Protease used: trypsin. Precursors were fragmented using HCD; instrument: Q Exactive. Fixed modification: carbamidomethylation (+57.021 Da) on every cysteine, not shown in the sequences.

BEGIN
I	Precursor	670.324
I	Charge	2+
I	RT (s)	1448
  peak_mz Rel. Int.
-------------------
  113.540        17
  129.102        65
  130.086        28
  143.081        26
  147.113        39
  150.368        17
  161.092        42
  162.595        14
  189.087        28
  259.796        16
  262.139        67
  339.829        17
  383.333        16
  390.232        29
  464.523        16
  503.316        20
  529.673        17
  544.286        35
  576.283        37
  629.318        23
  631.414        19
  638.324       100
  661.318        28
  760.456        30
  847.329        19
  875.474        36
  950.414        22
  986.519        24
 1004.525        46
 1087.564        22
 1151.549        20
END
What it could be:
  STM(+15.99)EDEKLKDK 99%
Monoisotopic mass: 1338.6337 Da | Explained intensity: 79% | Precursor neutral mass: 1338.633 Da
Labelled peaks: 129.102 [y1-H2O]; 130.086 [y1-NH3]; 147.113 [y1]; 161.092 [a2]; 189.087 [b2]; 262.139 [y2]; 390.232 [y3]; 503.316 [y4]; 544.286 [y9-CH4SO^2+]; 576.283 [y9^2+]; 631.414 [y5]; 638.324 [precursor-CH4SO^2+]; 661.318 [precursor-H2O^2+]; 760.456 [y6]; 875.474 [y7]; 950.414 [b8]; 986.519 [y8-H2O]; 1004.525 [y8]; 1087.564 [y9-CH4SO]; 1151.549 [y9]